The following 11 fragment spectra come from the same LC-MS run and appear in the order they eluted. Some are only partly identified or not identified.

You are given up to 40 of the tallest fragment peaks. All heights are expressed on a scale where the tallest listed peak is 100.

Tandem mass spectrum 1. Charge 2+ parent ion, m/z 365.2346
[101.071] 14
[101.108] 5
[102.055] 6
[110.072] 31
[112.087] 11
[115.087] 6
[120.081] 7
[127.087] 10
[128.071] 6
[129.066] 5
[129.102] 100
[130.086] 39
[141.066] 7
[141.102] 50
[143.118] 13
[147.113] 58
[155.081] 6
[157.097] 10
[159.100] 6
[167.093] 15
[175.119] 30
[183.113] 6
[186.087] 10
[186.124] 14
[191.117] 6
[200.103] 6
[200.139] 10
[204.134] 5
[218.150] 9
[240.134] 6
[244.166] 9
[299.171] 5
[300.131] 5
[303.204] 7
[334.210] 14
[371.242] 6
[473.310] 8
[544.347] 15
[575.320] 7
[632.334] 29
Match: [+57.0215]-KAAVGVK
ID confidence: probable, 85%
Other possibilities: K[+57.0215]AAVGVK - unlikely, 5%
These differ only in where the modification sits.
Error: +0.2 ppm | Protein: Large ribosomal subunit protein uL4 (RPL4, P36578) | Location: 384-390 | Taxon: Homo sapiens | Neutral mass: 728.455 Da | Stretches of unproven order: A3-V4, G5-V6
Explained peaks (best match):
147.113	y1
303.204	y3
473.310	y5
544.347	y6
186.124	b1
129.102	y1-H2O
130.086	y1-NH3
240.134	b2-NH3
299.171	int AAVG
101.108	imm K

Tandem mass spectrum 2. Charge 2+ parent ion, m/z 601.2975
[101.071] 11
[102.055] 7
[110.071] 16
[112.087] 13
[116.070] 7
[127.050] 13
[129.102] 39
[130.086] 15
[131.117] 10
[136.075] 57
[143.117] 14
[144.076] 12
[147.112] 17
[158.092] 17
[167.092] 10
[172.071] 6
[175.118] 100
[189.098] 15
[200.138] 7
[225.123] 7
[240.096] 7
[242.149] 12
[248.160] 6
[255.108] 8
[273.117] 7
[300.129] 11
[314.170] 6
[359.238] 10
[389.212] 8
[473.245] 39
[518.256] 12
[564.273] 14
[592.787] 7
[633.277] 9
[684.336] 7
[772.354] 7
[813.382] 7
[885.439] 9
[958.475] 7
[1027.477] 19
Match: [+57.0215]-NQLRDEVDR
ID confidence: probable, 90%
Error: -3.5 ppm | Neutral mass: 1200.580 Da | Stretches of unproven order: L3-R4, V7-D8
Explained peaks:
175.118	y1
389.212	y3
518.256	y4
633.277	y5
172.071	b1
300.129	b2
684.336	b5
813.382	b6
1027.477	b8
158.092	y1-NH3
273.117	y2-NH3
772.354	y6-NH3
885.439	y7-NH3
144.076	a1
592.787	precursor-NH3^2
101.071	imm Q
102.055	imm E
112.087	imm R-NH3

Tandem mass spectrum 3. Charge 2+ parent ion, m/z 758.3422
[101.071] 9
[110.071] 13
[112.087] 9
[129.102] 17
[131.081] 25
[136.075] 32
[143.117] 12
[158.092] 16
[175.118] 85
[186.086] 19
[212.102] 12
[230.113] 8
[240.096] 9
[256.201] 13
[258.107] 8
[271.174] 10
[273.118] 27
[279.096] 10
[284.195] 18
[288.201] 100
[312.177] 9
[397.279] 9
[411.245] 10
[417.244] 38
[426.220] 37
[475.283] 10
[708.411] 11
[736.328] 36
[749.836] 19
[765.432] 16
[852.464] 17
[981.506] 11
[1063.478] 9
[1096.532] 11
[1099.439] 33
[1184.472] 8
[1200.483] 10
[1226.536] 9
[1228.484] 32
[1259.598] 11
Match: [+57.0215]-TNYNDRYDEIR
ID confidence: likely, 70%
Neutral mass: 1514.670 Da
Explained peaks:
175.118	y1
288.201	y2
417.244	y3
426.220	y6^2
273.118	b2
1099.439	b8
1228.484	b9
158.092	y1-NH3
271.174	y2-NH3
1063.478	y8-NH3
1226.536	y9-NH3
131.081	a1
1200.483	a9
279.096	int YD
112.087	imm R-NH3
136.075	imm Y

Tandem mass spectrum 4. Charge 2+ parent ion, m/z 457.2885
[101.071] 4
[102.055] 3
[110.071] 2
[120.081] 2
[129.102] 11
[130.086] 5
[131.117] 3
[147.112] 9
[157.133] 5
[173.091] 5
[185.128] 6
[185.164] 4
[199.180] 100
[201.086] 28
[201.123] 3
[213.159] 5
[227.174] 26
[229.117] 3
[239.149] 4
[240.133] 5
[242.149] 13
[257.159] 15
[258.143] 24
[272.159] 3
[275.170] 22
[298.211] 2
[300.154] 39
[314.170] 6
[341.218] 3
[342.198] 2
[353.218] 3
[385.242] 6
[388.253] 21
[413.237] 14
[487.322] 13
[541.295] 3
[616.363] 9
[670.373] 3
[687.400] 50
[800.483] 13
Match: [+57.0215]-LEILLQK
ID confidence: likely, 75%
Neutral mass: 912.562 Da
Explained peaks:
147.112	y1
275.170	y2
388.253	y3
300.154	b2
413.237	b3
129.102	y1-H2O
130.086	y1-NH3
257.159	y2-H2O
258.143	y2-NH3
272.159	a2
385.242	a3
101.071	imm Q
102.055	imm E

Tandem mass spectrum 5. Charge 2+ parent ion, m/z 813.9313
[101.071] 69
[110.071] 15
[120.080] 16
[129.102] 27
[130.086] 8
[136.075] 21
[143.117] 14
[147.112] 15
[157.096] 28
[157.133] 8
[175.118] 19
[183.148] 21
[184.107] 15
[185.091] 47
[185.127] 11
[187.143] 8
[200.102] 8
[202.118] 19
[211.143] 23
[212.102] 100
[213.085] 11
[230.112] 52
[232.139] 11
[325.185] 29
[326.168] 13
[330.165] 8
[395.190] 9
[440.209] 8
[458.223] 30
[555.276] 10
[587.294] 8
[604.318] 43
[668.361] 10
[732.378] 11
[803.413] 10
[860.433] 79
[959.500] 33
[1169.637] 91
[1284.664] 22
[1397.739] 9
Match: [+57.0215]-ATIDPLVGAQPFQGR
ID confidence: likely, 70%
Neutral mass: 1625.848 Da
Explained peaks:
175.118	y1
232.139	y2
604.318	y5
732.378	y6
803.413	y7
860.433	y8
959.500	y9
1169.637	y11
1284.664	y12
1397.739	y13
230.112	b2
458.223	b4
555.276	b5
668.361	b6
587.294	y5-NH3
212.102	b2-H2O
325.185	b3-H2O
440.209	b4-H2O
101.071	a1
202.118	a2
129.102	int VG-CO
157.096	int VG
183.148	int PL-CO
185.091	int DP-CO
200.102	int AQ
211.143	int PL
213.085	int DP
326.168	int IDP
330.165	int TID
120.080	imm F

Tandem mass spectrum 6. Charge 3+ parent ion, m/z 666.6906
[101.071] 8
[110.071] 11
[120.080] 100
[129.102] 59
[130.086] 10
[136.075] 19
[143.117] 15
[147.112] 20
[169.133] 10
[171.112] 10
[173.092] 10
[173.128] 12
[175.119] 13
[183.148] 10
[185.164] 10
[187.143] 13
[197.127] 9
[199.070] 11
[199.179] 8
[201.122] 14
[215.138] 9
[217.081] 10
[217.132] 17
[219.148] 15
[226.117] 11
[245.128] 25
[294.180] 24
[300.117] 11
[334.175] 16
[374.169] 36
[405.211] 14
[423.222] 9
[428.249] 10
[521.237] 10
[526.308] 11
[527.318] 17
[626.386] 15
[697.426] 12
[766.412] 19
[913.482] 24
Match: ADKLVVATDTAFVPFEFK
ID confidence: confident, 99%
Error: -0.5 ppm | Neutral mass: 1997.050 Da | Stretches of unproven order: A1-L4, T8-F12, P14-F15
Explained peaks:
147.112	y1
294.180	y2
423.222	y3
334.175	y5^2
766.412	y6
428.249	b4
527.318	b5
626.386	b6
697.426	b7
129.102	y1-H2O
130.086	y1-NH3
405.211	y3-H2O
143.117	int VA-CO
169.133	int VP-CO
171.112	int VA
173.092	int AT
197.127	int VP
199.070	int TD-H2O
217.081	int TD
217.132	int PF-CO
245.128	int PF
374.169	int PFE
521.237	int PFEF
120.080	imm F

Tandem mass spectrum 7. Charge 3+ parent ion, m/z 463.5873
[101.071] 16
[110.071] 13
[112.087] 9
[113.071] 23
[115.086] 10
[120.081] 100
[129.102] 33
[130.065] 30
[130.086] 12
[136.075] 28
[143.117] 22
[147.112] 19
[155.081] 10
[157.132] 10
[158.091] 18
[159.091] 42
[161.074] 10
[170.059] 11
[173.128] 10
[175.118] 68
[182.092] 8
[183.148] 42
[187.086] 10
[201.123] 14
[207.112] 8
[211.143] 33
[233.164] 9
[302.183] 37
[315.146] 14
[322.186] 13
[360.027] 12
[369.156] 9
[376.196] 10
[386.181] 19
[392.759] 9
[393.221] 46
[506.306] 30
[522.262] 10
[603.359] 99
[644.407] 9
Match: QAWQASLPLFAR isolated at M+1
ID confidence: probable, 90%
Neutral mass: 1387.740 Da (M+1 peak) | Stretches of unproven order: Q1-W3, Q4-L7, F10-A11
Explained peaks:
175.118	y1
393.221	y3
506.306	y4
603.359	y5
302.183	y5^2
386.181	b3
158.091	y1-NH3
376.196	y3-NH3
182.092	b2-H2O
369.156	b3-NH3
101.071	a1
173.128	int SL-CO
183.148	int LP-CO
201.123	int SL
211.143	int LP
315.146	int WQ
112.087	imm R-NH3
120.081	imm F
159.091	imm W

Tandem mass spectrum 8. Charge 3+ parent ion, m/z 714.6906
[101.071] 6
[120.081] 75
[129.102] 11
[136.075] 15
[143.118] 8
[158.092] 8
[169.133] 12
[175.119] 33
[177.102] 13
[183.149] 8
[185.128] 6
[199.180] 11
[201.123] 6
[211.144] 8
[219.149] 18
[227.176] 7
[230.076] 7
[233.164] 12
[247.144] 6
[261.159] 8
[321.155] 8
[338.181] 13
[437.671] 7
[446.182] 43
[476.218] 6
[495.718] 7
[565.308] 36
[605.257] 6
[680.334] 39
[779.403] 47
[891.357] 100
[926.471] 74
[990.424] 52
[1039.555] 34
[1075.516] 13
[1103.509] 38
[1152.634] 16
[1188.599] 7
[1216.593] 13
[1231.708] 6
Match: [+57.0215]-FRDEGNDVLLFVDNIYR
ID confidence: possible, 55%
Neutral mass: 2141.050 Da
Explained peaks:
175.119	y1
338.181	y2
565.308	y4
680.334	y5
779.403	y6
926.471	y7
1039.555	y8
1152.634	y9
891.357	b7
446.182	b7^2
990.424	b8
495.718	b8^2
1103.509	b9
1216.593	b10
158.092	y1-NH3
321.155	y2-NH3
437.671	b7-NH3^2
177.102	a1
1075.516	a9
1188.599	a10
199.180	int LL-CO
219.149	int FV-CO
227.176	int LL
230.076	int ND
233.164	int LF-CO
247.144	int FV
261.159	int LF
120.081	imm F
136.075	imm Y

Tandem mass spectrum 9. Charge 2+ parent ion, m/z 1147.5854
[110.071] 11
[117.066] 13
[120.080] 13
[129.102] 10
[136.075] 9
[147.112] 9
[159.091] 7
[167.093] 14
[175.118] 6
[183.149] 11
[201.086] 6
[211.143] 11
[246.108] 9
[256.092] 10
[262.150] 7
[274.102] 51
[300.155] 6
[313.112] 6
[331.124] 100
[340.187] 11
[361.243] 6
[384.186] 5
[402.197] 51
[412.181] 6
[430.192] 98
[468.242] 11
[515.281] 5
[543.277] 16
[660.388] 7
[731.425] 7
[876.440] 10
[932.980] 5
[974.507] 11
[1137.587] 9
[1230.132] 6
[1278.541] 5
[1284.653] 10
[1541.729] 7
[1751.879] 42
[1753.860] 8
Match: [+57.0215]-SEGVIPLEQFYNEAGELTIK
ID confidence: unlikely, 30%
Other possibilities: SE[+57.0215]GVIPLEQFYNEAGELTIK - unlikely, 5%
These differ only in where the modification sits.
Neutral mass: 2293.156 Da
Explained peaks (best match):
147.112	y1
361.243	y3
660.388	y6
731.425	y7
974.507	y9
1137.587	y10
1284.653	y11
1541.729	y13
1751.879	y15
876.440	y15^2
932.980	y16^2
274.102	b2
331.124	b3
430.192	b4
543.277	b5
129.102	y1-H2O
256.092	b2-H2O
313.112	b3-H2O
412.181	b4-H2O
117.066	a1
246.108	a2
402.197	a4
515.281	a5
183.149	int IP-CO
201.086	int EA
211.143	int IP
300.155	int GEL
340.187	int PLE
468.242	int PLEQ
120.080	imm F
136.075	imm Y

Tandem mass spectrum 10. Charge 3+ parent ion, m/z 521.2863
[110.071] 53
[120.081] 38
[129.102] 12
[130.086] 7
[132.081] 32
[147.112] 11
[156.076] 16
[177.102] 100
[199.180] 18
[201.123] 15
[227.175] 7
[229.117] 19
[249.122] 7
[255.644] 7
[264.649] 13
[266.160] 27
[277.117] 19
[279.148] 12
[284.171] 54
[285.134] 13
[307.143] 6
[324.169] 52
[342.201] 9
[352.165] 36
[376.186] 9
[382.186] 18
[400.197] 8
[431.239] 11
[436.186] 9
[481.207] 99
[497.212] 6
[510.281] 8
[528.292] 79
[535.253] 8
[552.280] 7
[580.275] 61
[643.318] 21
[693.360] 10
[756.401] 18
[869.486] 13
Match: [+57.0215]-FFEVILIDPFHK
ID confidence: likely, 75%
Neutral mass: 1560.837 Da
Explained peaks:
147.112	y1
284.171	y2
431.239	y3
528.292	y4
264.649	y4^2
643.318	y5
756.401	y6
869.486	y7
352.165	b2
481.207	b3
580.275	b4
693.360	b5
129.102	y1-H2O
130.086	y1-NH3
266.160	y2-H2O
510.281	y4-H2O
177.102	a1
324.169	a2
552.280	a4
199.180	int IL-CO
201.123	int EV-CO
227.175	int IL
229.117	int EV
249.122	int FE-CO
277.117	int FE
285.134	int FH
342.201	int EVI
376.186	int FEV
382.186	int PFH
497.212	int DPFH
110.071	imm H
120.081	imm F

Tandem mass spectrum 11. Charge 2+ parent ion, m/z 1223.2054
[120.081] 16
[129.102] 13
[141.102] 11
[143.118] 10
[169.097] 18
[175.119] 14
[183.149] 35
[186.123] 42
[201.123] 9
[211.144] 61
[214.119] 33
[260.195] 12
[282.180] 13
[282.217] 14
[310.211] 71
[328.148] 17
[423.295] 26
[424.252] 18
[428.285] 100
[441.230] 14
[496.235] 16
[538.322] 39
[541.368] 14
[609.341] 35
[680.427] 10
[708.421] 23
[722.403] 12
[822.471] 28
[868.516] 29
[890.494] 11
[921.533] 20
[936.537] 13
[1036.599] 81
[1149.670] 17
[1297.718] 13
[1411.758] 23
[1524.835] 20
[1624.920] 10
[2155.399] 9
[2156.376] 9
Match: [+57.0215]-GVPLVLDAVIDFLPAPTEIPAIK
ID confidence: possible, 60%
Neutral mass: 2444.396 Da
Explained peaks:
260.195	y2
428.285	y4
541.368	y5
868.516	y8
1036.599	y10
1411.758	y13
214.119	b2
424.252	b4
822.471	b8
921.533	b9
1149.670	b11
129.102	y1-H2O
186.123	a2
141.102	int PA-CO
169.097	int PA
183.149	int PL-CO
211.144	int PL
282.180	int LPA
310.211	int VPL
328.148	int PTE
423.295	int PLVL
441.230	int PTEI
496.235	int PAPTE
538.322	int PLVLD
120.081	imm F

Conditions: The proteins had been digested by trypsin. Data were collected with HCD fragmentation on Q Exactive HF.